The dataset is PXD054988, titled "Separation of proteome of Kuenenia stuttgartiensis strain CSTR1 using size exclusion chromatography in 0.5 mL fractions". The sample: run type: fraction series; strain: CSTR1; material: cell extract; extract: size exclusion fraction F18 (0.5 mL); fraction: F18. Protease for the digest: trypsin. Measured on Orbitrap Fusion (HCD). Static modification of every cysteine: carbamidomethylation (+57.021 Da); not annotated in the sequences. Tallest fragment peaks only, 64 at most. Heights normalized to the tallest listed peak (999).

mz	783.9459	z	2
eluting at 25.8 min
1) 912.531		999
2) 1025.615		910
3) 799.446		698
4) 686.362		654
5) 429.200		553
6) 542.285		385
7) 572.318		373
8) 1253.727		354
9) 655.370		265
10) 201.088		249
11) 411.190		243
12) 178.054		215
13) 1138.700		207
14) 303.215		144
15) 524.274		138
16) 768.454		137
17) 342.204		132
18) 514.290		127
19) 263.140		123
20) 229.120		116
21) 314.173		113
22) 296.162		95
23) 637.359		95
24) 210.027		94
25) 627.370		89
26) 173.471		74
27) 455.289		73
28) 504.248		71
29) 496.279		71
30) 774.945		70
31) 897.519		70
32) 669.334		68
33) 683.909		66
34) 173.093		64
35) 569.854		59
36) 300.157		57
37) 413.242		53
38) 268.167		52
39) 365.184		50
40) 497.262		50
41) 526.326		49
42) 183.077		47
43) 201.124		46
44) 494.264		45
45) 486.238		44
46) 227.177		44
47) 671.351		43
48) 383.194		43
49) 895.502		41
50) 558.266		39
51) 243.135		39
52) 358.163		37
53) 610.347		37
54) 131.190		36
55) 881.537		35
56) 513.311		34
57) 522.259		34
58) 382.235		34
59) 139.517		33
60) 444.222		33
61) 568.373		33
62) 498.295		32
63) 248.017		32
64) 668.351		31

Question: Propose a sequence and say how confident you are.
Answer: EAIDIILINPGDRK
Assignment confidence: confident
Alternative assignments: none

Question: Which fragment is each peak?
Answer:
mz,ion
303.215,y2
572.318,y5
686.362,y6
799.446,y7
912.531,y8
1025.615,y9
513.311,y9²⁺
1138.700,y10
569.854,y10²⁺
1253.727,y11
627.370,y11²⁺
683.909,y12²⁺
201.088,b2
314.173,b3
429.200,b4
542.285,b5
655.370,b6
768.454,b7
881.537,b8
668.351,y6-H2O
669.334,y6-NH3
895.502,y8-NH3
183.077,b2-H2O
296.162,b3-H2O
411.190,b4-H2O
524.274,b5-H2O
637.359,b6-H2O
173.093,a2
514.290,a5
774.945,p-H2O²⁺
201.124,internal ID-CO
227.177,internal II
229.120,internal ID
300.157,internal AID
342.204,internal IDI
413.242,internal AIDI
455.289,internal IDII

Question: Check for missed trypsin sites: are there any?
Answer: 1, namely after R13.

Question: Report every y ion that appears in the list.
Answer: y2, y5, y6, y7, y8, y9, y10, y11 and y12.